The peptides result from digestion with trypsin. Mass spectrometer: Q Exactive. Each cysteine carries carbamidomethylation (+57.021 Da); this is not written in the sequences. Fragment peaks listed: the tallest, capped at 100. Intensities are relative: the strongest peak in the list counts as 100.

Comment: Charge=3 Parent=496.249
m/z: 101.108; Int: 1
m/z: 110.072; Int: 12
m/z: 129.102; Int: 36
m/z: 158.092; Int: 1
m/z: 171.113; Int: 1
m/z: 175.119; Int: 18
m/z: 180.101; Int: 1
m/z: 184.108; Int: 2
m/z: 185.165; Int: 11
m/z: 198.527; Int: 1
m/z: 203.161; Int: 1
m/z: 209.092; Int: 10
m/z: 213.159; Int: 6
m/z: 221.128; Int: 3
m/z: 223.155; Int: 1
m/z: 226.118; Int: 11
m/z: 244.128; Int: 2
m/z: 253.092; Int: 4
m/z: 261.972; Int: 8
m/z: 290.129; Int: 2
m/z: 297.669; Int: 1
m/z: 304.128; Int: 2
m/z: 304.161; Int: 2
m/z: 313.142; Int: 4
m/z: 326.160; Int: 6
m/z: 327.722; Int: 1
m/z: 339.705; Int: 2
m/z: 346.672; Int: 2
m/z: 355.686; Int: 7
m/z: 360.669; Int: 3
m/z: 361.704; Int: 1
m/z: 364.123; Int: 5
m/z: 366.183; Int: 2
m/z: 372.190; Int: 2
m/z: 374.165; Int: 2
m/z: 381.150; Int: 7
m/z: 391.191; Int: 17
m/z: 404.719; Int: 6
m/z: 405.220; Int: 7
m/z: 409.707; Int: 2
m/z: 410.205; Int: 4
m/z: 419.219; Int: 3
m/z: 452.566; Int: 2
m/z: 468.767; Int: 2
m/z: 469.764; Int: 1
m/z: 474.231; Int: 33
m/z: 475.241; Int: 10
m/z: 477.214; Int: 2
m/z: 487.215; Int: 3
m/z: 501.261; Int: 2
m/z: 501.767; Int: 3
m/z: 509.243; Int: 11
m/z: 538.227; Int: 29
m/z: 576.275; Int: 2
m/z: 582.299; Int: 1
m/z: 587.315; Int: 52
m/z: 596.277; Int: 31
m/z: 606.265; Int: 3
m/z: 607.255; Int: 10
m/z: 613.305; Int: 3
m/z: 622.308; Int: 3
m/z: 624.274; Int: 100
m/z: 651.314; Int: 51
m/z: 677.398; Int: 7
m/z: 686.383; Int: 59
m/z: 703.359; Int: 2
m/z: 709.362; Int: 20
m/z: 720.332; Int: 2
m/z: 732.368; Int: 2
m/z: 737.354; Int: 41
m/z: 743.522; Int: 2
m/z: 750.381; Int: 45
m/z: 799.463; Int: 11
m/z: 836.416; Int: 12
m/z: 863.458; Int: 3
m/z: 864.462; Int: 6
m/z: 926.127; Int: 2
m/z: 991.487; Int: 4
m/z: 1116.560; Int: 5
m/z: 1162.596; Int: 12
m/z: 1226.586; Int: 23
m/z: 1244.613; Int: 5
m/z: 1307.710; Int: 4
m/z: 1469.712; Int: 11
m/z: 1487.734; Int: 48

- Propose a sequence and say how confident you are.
  DKQDHIVIM(ox)SER
Certainty: 0.99

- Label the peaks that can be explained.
  101.108 is immonium K | 110.072 is immonium H | 158.092 is y1-NH3 | 175.119 is y1 | 185.165 is internal IV-CO | 213.159 is internal IV | 226.118 is b2-H2O | 244.128 is b2 | 253.092 is internal DH | 304.128 is b5-NH3^2+ | 304.161 is y2 | 326.160 is y5^2+ | 360.669 is b6-NH3^2+ | 372.190 is b3 | 374.165 is y3-NH3 | 381.150 is internal QDH | 391.191 is y3 | 409.707 is b7-H2O^2+ | 410.205 is b7-NH3^2+ | 474.231 is y4-CH4SO | 487.215 is b4 | 509.243 is internal KQDH | 538.227 is y4 | 587.315 is y5-CH4SO | 596.277 is a5 | 606.265 is b5-H2O | 607.255 is b5-NH3 | 613.305 is y10-H2O^2+ | 622.308 is y10^2+ | 624.274 is b5 | 651.314 is y5 | 686.383 is y6-CH4SO | 709.362 is a6 | 720.332 is b6-NH3 | 732.368 is y6-H2O | 737.354 is b6 | 750.381 is y6 | 799.463 is y7-CH4SO | 836.416 is b7 | 863.458 is y7 | 1226.586 is y10-NH3 | 1307.710 is y11-CH4SO

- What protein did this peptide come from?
  Male fertility factor kl3 (kl-3, A8Y5B7), residues 3154 to 3165.

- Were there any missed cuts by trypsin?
  1 missed: after K2.

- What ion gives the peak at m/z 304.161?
  m/z 304.161 is labelled y2, which refers to the last 2 residues (ER), charge 1+.

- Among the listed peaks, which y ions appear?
  y1, y2, y3, y4, y5, y6, y7 and y10.